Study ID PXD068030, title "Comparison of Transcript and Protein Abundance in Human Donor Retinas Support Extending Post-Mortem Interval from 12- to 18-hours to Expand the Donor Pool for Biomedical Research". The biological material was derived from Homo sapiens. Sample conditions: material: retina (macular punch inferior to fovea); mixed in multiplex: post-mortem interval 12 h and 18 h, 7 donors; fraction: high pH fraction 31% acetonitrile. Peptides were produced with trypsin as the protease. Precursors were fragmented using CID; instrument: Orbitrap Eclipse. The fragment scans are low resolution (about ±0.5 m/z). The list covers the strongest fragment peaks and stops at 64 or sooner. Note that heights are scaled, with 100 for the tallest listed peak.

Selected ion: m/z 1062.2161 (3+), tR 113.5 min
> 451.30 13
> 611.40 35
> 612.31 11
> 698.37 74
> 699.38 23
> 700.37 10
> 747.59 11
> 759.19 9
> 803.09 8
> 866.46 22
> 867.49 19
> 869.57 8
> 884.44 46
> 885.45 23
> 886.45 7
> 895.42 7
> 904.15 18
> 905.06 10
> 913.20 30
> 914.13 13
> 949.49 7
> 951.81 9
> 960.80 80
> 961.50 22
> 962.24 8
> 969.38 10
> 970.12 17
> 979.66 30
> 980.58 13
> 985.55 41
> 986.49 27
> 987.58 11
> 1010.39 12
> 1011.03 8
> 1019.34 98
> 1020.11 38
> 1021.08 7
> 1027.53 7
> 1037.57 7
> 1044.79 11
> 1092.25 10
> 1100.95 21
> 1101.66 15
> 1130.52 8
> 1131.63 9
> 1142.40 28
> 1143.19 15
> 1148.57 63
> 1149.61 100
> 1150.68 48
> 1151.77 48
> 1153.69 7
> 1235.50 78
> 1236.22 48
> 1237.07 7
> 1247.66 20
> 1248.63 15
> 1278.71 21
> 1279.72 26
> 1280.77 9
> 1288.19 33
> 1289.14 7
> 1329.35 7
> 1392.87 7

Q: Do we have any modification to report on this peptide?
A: The answer is yes: a TMTpro tag on the N-terminus, carbamidomethylation on C21 and a TMTpro tag on K22.

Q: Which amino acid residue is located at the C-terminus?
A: Lysine, symbol K.

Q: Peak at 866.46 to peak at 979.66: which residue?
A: The spacing of 113.20 matches leucine or isoleucine (L/I), whose residue mass is 113.08.

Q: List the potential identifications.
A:
1. (+304.21)-FIDSVLGLENTEDSLVYTWSC(+57.02)K(+304.21) | 99%

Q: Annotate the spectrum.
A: 1149.61 is b8, 1019.34 is b16++, 698.37 is y3, 1148.57 is y6, 1150.68 is b8 isotope, 884.44 is y4, 985.55 is y5, 611.40 is y2, 913.20 is b14++, 979.66 is b6, 986.49 is y5 isotope, 699.38 is y3 isotope, 885.45 is y4 isotope, 866.46 is b5, 1278.71 is b9, 1100.95 is b17++, 1247.66 is y7, 904.15 is b14-H2O++, 1248.63 is y7 isotope, 980.58 is b6 isotope, 451.30 is y1, 612.31 is y2 isotope, 747.59 is b11++, 969.38 is b15++, 1131.63 is b8-H2O or y6-NH3, 803.09 is b12-H2O++, 1130.52 is y6-H2O, 869.57 is b13++, 1392.87 is b10

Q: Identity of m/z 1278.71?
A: It is b9 at m/z 1278.71: the first 9 residues (FIDSVLGLE), charge 1+.

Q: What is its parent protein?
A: 5'-nucleotidase domain-containing protein 1 (NT5DC1, Q5TFE4), residues 379 to 400.